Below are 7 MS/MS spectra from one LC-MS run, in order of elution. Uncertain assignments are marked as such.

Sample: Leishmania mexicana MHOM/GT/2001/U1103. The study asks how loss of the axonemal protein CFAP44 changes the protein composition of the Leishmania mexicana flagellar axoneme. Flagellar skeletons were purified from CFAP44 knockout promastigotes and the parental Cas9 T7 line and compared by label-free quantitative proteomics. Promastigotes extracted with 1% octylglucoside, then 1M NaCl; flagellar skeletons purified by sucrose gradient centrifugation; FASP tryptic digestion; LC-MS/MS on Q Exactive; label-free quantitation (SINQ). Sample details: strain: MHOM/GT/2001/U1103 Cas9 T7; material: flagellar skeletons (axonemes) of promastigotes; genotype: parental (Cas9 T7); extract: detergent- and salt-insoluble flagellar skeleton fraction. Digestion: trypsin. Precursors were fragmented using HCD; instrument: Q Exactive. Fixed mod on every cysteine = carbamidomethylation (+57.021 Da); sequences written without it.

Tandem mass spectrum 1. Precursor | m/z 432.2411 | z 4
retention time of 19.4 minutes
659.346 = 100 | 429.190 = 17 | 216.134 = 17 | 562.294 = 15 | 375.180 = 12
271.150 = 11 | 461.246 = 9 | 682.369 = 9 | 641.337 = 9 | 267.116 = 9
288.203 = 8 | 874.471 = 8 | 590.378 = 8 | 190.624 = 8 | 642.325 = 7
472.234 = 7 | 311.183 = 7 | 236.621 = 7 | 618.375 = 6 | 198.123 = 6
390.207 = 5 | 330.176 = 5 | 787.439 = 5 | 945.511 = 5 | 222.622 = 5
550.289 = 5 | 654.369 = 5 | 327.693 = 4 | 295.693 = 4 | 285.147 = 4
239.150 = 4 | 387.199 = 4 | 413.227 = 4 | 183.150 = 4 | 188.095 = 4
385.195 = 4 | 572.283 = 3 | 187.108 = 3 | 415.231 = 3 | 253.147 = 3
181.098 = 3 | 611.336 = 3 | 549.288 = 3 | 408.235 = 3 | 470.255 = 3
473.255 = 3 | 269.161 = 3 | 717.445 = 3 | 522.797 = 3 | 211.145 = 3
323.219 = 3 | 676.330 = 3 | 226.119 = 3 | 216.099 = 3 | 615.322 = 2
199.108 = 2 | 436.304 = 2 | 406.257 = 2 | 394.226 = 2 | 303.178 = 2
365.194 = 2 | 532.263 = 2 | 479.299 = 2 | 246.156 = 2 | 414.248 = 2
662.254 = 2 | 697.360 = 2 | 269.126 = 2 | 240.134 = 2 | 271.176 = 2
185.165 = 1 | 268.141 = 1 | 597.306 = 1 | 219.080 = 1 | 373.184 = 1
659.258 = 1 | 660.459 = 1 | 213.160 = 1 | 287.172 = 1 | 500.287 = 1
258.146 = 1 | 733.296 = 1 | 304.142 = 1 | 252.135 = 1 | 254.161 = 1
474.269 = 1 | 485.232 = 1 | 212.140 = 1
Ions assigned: {"y2": 303.178, "y3": 390.207, "y4": 461.246, "y5": 562.294, "y6": 659.346, "y6 2+": 330.176, "y7": 787.439, "y7 2+": 394.226, "y8": 874.471, "y9": 945.511, "y9 2+": 473.255, "y10 2+": 522.797, "b2": 219.080, "b3": 375.180, "b3 2+": 188.095, "b4": 472.234, "b4 2+": 236.621, "b5 2+": 285.147, "b6": 682.369, "b9 2+": 470.255, "y3-NH3": 373.184, "y6-H2O": 641.337, "y6-NH3": 642.325, "b3-CH4SO": 311.183, "b4-CH4SO": 408.235, "b6-CH4SO": 618.375, "b7-CH4SO": 717.445, "int(PT-H2O)": 181.098, "int(PL-CO)": 183.150, "int(LV-CO)": 185.165, "int(SK-H2O)": 198.123, "int(PT)": 199.108, "int(PL)": 211.145, "int(LV)": 213.160, "int(SQ)": 216.099, "int(SK)": 216.134, "int(VAS-H2O)": 240.134, "int(RP)": 254.161, "int(VAS)": 258.146, "int(ASK-H2O)": 269.161, "int(ASK)": 287.172, "int(M[Oxidation]R)": 304.142, "int(PTASQ)": 485.232}
Top hit: AM[Oxidation]RPPLVASKPTASQR (99%)
Chemical formula: C73H128N24O22S | Error: -0.2 ppm | Source protein: Uncharacterized protein (LMXM_32_2440, E9B483) | Species: Leishmania mexicana | Stretches of unproven order: A1-M2, Q15-R16

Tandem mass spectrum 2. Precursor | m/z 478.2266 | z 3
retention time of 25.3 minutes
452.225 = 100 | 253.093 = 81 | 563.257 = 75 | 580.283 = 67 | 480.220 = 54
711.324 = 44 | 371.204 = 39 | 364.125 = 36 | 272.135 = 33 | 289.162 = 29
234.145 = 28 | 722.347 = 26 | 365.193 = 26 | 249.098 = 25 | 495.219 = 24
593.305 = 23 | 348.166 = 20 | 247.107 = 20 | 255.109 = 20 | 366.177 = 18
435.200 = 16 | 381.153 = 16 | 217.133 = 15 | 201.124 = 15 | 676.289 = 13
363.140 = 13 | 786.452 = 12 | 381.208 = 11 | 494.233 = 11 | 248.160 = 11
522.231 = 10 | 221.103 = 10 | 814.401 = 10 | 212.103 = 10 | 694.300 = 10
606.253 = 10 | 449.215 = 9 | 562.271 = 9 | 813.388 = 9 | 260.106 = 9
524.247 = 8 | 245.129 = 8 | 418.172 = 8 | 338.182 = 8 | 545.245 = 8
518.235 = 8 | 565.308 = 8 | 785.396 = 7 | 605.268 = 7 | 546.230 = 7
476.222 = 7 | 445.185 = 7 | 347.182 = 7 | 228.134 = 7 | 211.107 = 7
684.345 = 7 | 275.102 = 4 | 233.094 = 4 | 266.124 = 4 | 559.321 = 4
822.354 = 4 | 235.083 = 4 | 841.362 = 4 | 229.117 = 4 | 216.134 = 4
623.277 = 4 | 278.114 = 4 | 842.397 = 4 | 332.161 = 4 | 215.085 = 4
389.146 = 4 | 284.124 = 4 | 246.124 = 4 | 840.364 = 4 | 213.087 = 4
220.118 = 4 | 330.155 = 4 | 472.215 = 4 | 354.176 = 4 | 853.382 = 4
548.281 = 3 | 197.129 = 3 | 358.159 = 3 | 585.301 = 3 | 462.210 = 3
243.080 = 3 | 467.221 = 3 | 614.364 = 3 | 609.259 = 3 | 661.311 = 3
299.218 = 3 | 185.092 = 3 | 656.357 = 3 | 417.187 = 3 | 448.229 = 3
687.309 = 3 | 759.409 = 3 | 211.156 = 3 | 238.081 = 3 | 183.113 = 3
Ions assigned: {"y2": 289.162, "y3": 452.225, "y4": 580.283, "y5": 711.324, "y6": 840.364, "b2": 228.134, "b3": 365.193, "b4": 480.220, "b5": 593.305, "b6": 722.347, "b7": 853.382, "y2-NH3": 272.135, "y3-NH3": 435.200, "y4-H2O": 562.271, "y4-NH3": 563.257, "y5-NH3": 694.300, "y6-H2O": 822.354, "b2-NH3": 211.107, "b3-H2O": 347.182, "b3-NH3": 348.166, "b4-H2O": 462.210, "a5": 565.308, "int(DL-CO)": 201.124, "int(DL)": 229.117, "int(HD)": 253.093, "int(MQ)": 260.106, "int(QH)": 266.124, "int(YN)": 278.114, "int(DLE)": 358.159, "int(HDL)": 366.177, "int(QHD)": 381.153, "int(EMQ)": 389.146, "int(QHDL)": 494.233, "int(HDLE)": 495.219}
Top hit: VQHDLEMQYNR (99%)
Chemical formula: C60H93N19O20S | Error: +1.0 ppm | Source protein: Cilia- and flagella-associated protein 53 (LMXM_23_1450, E9AWH7) | Species: Leishmania mexicana | Stretches of unproven order: V1-Q2, N10-R11

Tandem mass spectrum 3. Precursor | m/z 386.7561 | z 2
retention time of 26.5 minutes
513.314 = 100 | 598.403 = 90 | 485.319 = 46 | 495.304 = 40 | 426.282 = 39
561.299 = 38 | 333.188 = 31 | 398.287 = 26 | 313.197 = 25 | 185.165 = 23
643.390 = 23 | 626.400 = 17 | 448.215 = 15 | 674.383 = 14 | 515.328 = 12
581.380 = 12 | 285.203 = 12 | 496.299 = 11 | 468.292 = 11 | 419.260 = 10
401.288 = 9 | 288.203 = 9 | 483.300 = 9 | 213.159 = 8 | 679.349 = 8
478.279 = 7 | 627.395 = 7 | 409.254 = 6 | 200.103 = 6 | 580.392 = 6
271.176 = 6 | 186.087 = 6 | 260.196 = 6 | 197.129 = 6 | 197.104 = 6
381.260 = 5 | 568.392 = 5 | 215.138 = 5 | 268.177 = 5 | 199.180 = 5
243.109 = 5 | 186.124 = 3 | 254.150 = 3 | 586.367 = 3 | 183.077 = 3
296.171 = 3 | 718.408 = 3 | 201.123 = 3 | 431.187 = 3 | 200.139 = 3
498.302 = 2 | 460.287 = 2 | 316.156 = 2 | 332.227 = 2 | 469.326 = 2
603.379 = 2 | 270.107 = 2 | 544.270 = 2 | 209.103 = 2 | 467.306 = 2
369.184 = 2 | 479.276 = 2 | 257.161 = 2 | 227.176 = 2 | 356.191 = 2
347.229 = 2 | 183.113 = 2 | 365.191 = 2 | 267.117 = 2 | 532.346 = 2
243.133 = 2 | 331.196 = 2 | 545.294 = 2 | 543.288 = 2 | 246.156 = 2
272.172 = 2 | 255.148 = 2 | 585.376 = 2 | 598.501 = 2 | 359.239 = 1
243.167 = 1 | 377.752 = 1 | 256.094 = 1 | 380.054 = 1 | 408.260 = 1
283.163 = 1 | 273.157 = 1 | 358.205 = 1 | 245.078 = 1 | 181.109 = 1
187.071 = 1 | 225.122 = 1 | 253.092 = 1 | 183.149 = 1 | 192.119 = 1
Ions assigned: {"y2": 260.196, "y3": 347.229, "b3": 313.197, "b4": 426.282, "b5": 513.314, "b5 2+": 257.161, "b6": 626.400, "y2-NH3": 243.167, "b2-NH3": 197.104, "b3-NH3": 296.171, "b4-NH3": 409.254, "b5-H2O": 495.304, "a3": 285.203, "a4": 398.287, "a5": 485.319, "a6": 598.403, "precursor-H2O 2+": 377.752, "int(LS-H2O)": 183.113, "int(VL-CO)": 185.165, "int(LS)": 201.123, "int(VL)": 213.159}
Top hit: RGVLSLK (55%)
Probably mixed in: GAGANILR [z=2] - b3 186.087, y2 288.203, y3 401.288, y4 515.328, y5 586.367, y6 643.390

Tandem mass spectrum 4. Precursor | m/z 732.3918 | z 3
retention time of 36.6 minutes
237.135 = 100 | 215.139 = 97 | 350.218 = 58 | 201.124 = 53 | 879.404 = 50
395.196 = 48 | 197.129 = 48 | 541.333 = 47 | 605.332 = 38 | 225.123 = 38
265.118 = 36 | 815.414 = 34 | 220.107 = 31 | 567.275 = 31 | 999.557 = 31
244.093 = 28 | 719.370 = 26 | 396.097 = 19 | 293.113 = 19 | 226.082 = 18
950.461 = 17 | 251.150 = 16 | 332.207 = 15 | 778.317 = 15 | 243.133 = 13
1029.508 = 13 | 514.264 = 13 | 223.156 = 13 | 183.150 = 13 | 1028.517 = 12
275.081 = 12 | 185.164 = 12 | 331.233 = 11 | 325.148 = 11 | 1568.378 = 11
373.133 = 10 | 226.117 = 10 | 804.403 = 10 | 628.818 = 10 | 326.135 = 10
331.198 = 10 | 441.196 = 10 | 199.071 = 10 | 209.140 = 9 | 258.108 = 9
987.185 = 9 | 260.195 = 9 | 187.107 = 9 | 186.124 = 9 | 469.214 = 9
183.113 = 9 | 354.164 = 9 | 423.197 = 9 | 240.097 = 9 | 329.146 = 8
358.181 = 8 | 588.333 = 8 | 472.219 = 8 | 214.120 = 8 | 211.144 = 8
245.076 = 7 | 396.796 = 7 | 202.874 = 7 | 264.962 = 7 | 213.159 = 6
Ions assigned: {"y2": 260.195, "y3": 331.233, "y5": 588.333, "b2": 237.135, "b3": 350.218, "b3-H2O": 332.207, "a2": 209.140}
Top hit: VHLVVGEHGQSHIDVQEAIK (90%)
Chemical formula: C96H155N29O30 | Error: +1.9 ppm | Source protein: D-lactate dehydrogenase (cytochrome) (LMXM_27_2020, E9AZA6) | Species: Leishmania mexicana | Stretches of unproven order: V1-H2, V4-V15, Q16-E17, I19-K20

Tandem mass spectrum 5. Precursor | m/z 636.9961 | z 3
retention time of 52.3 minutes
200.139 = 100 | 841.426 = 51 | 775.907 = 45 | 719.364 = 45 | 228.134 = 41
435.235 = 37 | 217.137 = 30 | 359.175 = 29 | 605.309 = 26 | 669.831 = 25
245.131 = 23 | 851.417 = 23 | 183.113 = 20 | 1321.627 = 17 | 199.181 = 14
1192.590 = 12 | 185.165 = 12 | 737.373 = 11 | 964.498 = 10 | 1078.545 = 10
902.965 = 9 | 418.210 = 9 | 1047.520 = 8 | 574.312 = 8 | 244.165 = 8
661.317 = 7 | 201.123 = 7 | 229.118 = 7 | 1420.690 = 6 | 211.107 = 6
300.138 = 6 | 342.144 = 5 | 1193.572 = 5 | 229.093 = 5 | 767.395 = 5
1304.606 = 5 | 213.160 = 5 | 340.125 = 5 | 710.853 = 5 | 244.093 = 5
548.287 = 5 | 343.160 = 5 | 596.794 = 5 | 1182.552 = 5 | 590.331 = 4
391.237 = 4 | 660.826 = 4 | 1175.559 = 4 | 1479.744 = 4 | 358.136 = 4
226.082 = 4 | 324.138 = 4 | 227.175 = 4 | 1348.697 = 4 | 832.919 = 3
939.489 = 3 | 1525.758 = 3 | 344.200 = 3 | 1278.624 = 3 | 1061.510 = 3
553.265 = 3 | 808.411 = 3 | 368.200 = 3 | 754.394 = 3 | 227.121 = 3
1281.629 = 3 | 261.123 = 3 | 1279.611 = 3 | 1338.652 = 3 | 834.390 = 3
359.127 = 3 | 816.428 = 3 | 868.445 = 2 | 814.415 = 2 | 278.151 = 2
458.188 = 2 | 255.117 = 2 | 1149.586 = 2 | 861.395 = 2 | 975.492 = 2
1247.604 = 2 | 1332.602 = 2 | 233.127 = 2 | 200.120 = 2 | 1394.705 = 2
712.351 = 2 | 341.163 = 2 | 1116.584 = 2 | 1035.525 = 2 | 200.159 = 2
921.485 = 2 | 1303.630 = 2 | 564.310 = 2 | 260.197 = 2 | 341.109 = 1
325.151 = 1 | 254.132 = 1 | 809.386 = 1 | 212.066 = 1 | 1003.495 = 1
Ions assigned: {"y3": 435.235, "y5": 754.394, "y6": 868.445, "y8 2+": 548.287, "y9 2+": 605.309, "y10": 1338.652, "y10 2+": 669.831, "y11 2+": 719.364, "y12 2+": 775.907, "y13 2+": 841.426, "b2": 228.134, "b3": 359.175, "b7": 814.415, "y3-NH3": 418.210, "y4-NH3": 574.312, "y5-NH3": 737.373, "y6-NH3": 851.417, "y7-NH3": 964.498, "y8-NH3": 1078.545, "y9-NH3": 1192.590, "y9-NH3 2+": 596.794, "y10-NH3": 1321.627, "y10-H2O 2+": 660.826, "y10-NH3 2+": 661.317, "y11-NH3": 1420.690, "y11-NH3 2+": 710.853, "y12-NH3 2+": 767.395, "y13-NH3 2+": 832.919, "b2-NH3": 211.107, "b3-H2O": 341.163, "b3-NH3": 342.144, "a2": 200.139, "int(LV-CO)": 185.165, "int(VE-CO)": 201.123, "int(LV)": 213.160, "int(LM-CO)": 217.137, "int(EN-H2O)": 226.082, "int(NN)": 229.093, "int(VE)": 229.118, "int(PY-CO)": 233.127, "int(EN)": 244.093, "int(LM)": 245.131, "int(PY)": 261.123, "int(VEN-H2O)": 325.151, "int(ENN-H2O)": 340.125, "int(VEN)": 343.160, "int(MLV)": 344.200, "int(ENN)": 358.136}
Top hit: NLMLVENNLNYRPYR (99%)
Chemical formula: C84H133N25O24S | Error: -0.6 ppm | Source protein: Uncharacterized protein (LMXM_22_1640, E9AVZ6) | Species: Leishmania mexicana | Stretches of unproven order: N1-L2, N8-L9, Y11-R12, P13-R15

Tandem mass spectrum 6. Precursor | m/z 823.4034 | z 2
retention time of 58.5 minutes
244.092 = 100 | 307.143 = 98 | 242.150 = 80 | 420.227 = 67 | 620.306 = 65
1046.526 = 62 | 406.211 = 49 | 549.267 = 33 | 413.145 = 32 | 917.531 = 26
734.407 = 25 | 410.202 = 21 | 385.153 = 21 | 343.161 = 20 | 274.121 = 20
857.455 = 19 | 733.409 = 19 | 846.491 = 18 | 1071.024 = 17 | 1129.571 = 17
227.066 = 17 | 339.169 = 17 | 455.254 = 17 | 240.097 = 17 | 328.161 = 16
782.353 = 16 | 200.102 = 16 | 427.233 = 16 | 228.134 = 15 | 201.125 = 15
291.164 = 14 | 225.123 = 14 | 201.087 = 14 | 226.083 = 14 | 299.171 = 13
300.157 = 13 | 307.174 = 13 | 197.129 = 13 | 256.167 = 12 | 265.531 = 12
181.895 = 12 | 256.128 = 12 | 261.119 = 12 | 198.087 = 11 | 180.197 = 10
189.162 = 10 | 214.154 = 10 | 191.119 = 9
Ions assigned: {"y2": 307.143, "y3": 420.227, "y4": 549.267, "y5": 620.306, "y9": 1046.526, "b3": 299.171, "b7-NH3": 782.353, "int(VAE)": 300.157, "int(AQQ)": 328.161, "int(VQD)": 343.161, "int(AQQV)": 427.233}
Top hit: AVQDWAQQVAELCK (90%)
Chemical formula: C71H112N20O23S | Error: -0.5 ppm | Source protein: Helicase ATP-binding domain-containing protein (LMXM_03_0690, E9AJV2) | Species: Leishmania mexicana | Stretches of unproven order: A1-Q3, D4-W5, A6-V9, C13-K14

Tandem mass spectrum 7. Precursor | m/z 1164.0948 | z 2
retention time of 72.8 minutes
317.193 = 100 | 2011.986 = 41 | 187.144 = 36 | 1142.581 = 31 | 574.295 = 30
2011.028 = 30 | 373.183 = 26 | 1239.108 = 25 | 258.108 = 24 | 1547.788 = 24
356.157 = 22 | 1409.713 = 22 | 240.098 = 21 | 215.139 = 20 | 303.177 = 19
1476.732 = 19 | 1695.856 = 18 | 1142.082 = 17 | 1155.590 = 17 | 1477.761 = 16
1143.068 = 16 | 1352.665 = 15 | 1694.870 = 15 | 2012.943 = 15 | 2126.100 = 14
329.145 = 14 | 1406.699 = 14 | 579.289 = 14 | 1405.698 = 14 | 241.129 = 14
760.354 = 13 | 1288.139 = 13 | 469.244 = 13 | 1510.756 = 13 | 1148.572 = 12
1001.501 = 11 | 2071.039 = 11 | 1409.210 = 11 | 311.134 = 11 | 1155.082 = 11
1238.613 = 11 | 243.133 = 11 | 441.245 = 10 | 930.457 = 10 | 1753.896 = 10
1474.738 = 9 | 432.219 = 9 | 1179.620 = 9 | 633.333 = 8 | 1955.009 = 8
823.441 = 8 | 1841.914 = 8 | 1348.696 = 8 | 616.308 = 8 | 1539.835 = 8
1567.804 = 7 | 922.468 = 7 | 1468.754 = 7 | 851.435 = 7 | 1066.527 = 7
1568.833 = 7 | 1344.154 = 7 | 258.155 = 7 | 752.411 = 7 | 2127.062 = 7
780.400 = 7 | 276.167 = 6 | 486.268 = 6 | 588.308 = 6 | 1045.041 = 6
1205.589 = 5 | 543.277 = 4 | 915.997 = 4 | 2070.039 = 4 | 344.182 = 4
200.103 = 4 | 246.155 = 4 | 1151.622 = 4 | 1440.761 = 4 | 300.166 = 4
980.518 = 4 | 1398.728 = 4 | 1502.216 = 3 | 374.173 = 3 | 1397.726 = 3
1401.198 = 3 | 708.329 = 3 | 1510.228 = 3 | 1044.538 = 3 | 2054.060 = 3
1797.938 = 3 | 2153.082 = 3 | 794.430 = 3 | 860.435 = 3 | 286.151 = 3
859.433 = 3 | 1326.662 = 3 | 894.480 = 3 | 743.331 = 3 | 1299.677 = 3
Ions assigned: {"y2": 246.155, "y3": 317.193, "y4": 432.219, "y6": 574.295, "y8": 760.354, "y9": 859.433, "y10": 930.457, "y11": 1001.501, "y12": 1148.572, "y14": 1348.696, "y15": 1405.698, "y16": 1476.732, "y17": 1547.788, "y18": 1694.870, "y19": 1841.914, "y20": 1955.009, "y21": 2070.039, "b2": 258.155, "b3": 373.183, "b4": 486.268, "b5": 633.333, "b6": 780.400, "b7": 851.435, "b8": 922.468, "b10": 1066.527, "b11": 1179.620, "b12": 1326.662, "b13": 1397.726, "b14": 1468.754, "b15": 1567.804, "b17": 1753.896, "b20": 2011.028, "b22": 2153.082, "y3-NH3": 300.166, "y8-NH3": 743.331, "b2-NH3": 241.129, "b3-NH3": 356.157, "b4-NH3": 469.244, "b5-NH3": 616.308, "a6": 752.411, "a7": 823.441, "a8": 894.480, "a11": 1151.622, "a14": 1440.761, "a15": 1539.835, "precursor-H2O 2+": 1155.082, "precursor-NH3 2+": 1155.590, "int(AAG)": 200.103, "int(GEA-H2O)": 240.098, "int(GEA)": 258.108, "int(GEAA)": 329.145, "y9 isotope": 860.435, "b13 isotope": 1398.728, "y15 isotope": 1406.699}
Top hit: TRDLFFAAGSLFAAVGEAADAAR (99%)
Chemical formula: C104H159N29O32 | Error: +1.9 ppm | Source protein: Soluble NSF attachment protein, SNAP family protein (LMXM_02_0310, E9AJJ4) | Species: Leishmania mexicana | Stretches of unproven order: T1-R2, G16-E17